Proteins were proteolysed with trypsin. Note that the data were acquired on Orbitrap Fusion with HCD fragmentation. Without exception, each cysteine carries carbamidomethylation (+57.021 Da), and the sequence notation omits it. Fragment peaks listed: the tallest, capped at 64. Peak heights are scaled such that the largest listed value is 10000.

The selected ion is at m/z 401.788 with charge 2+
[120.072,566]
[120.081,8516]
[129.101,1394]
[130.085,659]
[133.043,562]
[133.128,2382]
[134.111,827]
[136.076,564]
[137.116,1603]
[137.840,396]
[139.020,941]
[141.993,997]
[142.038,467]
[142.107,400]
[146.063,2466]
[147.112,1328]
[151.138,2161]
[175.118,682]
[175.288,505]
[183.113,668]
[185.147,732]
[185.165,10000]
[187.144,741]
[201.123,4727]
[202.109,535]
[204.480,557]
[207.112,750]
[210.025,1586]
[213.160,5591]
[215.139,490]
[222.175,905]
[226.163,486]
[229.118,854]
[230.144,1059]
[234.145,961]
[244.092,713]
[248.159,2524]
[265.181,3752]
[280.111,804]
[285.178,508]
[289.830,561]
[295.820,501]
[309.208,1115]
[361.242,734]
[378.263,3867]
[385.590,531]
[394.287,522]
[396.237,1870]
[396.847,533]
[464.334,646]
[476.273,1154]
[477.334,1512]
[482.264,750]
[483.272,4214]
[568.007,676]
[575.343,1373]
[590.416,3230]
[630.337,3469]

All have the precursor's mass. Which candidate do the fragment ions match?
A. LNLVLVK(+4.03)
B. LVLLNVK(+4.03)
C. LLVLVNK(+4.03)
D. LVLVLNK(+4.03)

The answer is LVLVLNK(+4.03), option D. Ion matches (b and y): 1 for A, 4 for B, 3 for C and 6 for D.

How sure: 0.99
Identified fragments: 185.165 -> a2, 213.160 -> b2, 378.263 -> y3, 265.181 -> y2, 590.416 -> y5, 133.128 -> y1-H2O, 151.138 -> y1, 477.334 -> y4, 134.111 -> y1-NH3, 361.242 -> y3-NH3